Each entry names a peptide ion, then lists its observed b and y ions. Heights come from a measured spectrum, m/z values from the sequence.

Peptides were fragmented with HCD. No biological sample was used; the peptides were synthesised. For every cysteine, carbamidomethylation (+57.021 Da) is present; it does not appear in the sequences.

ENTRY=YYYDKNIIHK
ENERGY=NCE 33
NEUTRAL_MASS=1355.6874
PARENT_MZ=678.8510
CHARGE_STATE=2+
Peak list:
147.113,53.5 [y1]
284.172,81.0 [y2]
327.134,51.4 [b2]
515.788,24.4 [y8^2]
597.319,16.1 [y9^2]
624.383,22.6 [y5]
752.478,23.3 [y6]
867.505,44.5 [y7]
1030.568,100.0 [y8]
1073.530,26.2 [b8]

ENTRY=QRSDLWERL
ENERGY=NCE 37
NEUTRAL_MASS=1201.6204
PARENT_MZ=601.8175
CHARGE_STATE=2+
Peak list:
132.102,17.5 [y1]
288.203,35.1 [y2]
393.698,3.6 [b6^2]
417.246,23.5 [y3]
487.226,100.0 [b4]
536.270,84.2 [b8^2]
537.788,7.6 [y8^2]
600.310,55.7 [b5]
603.325,86.1 [y4]
716.409,68.6 [y5]
786.389,47.4 [b6]
831.436,16.6 [y6]
915.432,35.4 [b7]
918.468,49.5 [y7]

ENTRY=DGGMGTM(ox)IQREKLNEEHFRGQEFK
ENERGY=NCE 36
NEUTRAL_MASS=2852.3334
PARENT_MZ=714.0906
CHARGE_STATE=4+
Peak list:
147.113,58.8 [y1]
173.056,51.2 [b2]
230.077,100.0 [b3]
294.181,45.9 [y2]
361.118,3.9 [b4]
423.224,3.7 [y3]
524.770,16.1 [y8^2]
589.291,12.1 [y9^2]
608.304,10.3 [y5]
649.666,4.1 [y15^3]
653.812,2.7 [y10^2]
692.352,9.7 [y16^3]
710.834,9.3 [y11^2]
730.047,8.0 [y17^3]
764.405,3.8 [y6]
767.376,9.1 [y12^2]
779.059,4.6 [y18^3]
812.741,8.7 [y19^3]
831.423,5.1 [y13^2]
831.748,50.0 [y20^3]
875.428,8.8 [y21^3]
894.436,8.1 [y22^3]
911.473,8.6 [y7]
1048.532,7.9 [y8]
1177.575,3.8 [y9]

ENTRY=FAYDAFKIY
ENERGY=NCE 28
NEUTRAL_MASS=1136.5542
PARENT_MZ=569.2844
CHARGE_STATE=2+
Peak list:
182.081,44.2 [y1]
219.113,98.9 [b2]
295.165,15.3 [y2]
382.176,8.8 [b3]
422.205,1.5 [b7^2]
423.260,25.0 [y3]
460.232,17.5 [y7^2]
478.747,2.1 [b8^2]
497.203,23.1 [b4]
568.240,14.2 [b5]
570.329,20.9 [y4]
641.366,33.7 [y5]
715.309,12.7 [b6]
756.393,54.4 [y6]
843.404,15.4 [b7]
919.456,100.0 [y7]
956.488,29.4 [b8]
990.493,28.3 [y8]